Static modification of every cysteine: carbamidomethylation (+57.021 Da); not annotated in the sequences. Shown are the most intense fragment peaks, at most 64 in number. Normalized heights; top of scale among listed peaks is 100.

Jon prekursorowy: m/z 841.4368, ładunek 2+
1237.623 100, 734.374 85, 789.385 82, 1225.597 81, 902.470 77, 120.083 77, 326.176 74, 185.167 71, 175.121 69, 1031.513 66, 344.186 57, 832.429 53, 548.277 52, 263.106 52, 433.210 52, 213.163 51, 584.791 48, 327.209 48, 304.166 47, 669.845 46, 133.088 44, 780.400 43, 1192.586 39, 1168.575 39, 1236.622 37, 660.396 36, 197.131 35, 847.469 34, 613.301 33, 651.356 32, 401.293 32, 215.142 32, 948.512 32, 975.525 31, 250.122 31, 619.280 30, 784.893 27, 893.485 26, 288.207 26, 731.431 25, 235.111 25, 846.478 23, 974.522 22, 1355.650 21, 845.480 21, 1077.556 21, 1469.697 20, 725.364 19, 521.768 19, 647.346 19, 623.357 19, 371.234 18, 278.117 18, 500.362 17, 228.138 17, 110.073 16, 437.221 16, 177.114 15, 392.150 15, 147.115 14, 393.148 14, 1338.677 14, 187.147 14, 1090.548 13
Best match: LTEIGHELGLADEER
Estimated confidence: very strong, 99%
Formula: C71H116N20O27; Calculated mass: 1680.8319 Da; Explained intensity: 52%; Cleavages seen: 12 of 14; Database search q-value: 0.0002; Species: Carnobacterium divergens; Precursor neutral mass: 1680.859 Da; Residues the ladder does not order: G9-L10, A11-D12
Labelled peaks:
1237.623 100 (unknown), 734.374 85 (y13^2), 789.385 82 (y7), 1225.597 81 (y11), 902.470 77 (y8), 120.083 77 (unknown), 326.176 74 (b3-18), 185.167 71 (unknown), 175.121 69 (y1), 1031.513 66 (y9), 344.186 57 (b3), 832.429 53 (prec-18^2), 548.277 52 (unknown), 263.106 52 (unknown), 433.210 52 (y3), 213.163 51 (unknown), 584.791 48 (y10^2), 327.209 48 (unknown), 304.166 47 (y2), 669.845 46 (y12^2), 133.088 44 (unknown), 780.400 43 (b7), 1192.586 39 (unknown), 1168.575 39 (y10), 1236.622 37 (unknown), 660.396 36 (unknown), 197.131 35 (b2-18), 847.469 34 (unknown), 613.301 33 (y11^2), 651.356 32 (b6), 401.293 32 (unknown), 215.142 32 (b2), 948.512 32 (unknown), 975.525 31 (unknown), 250.122 31 (unknown), 619.280 30 (y5), 784.893 27 (y14^2), 893.485 26 (b8), 288.207 26 (unknown), 731.431 25 (unknown), 235.111 25 (unknown), 846.478 23 (unknown), 974.522 22 (unknown), 1355.650 21 (unknown), 845.480 21 (unknown), 1077.556 21 (unknown), 1469.697 20 (unknown), 725.364 19 (y13-18^2), 521.768 19 (unknown), 647.346 19 (unknown), 623.357 19 (a6), 371.234 18 (unknown), 278.117 18 (unknown), 500.362 17 (unknown), 228.138 17 (unknown), 110.073 16 (immonium H), 437.221 16 (int EIGH), 177.114 15 (unknown), 392.150 15 (unknown), 147.115 14 (unknown), 393.148 14 (unknown), 1338.677 14 (y12), 187.147 14 (a2), 1090.548 13 (unknown)

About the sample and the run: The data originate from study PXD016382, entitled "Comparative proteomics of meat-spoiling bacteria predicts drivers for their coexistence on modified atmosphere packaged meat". Sample details: material: bacterial cells; medium: meat simulation medium; time: exponential growth phase. Proteolytic enzyme: trypsin. These are HCD spectra acquired on Q Exactive HF-X.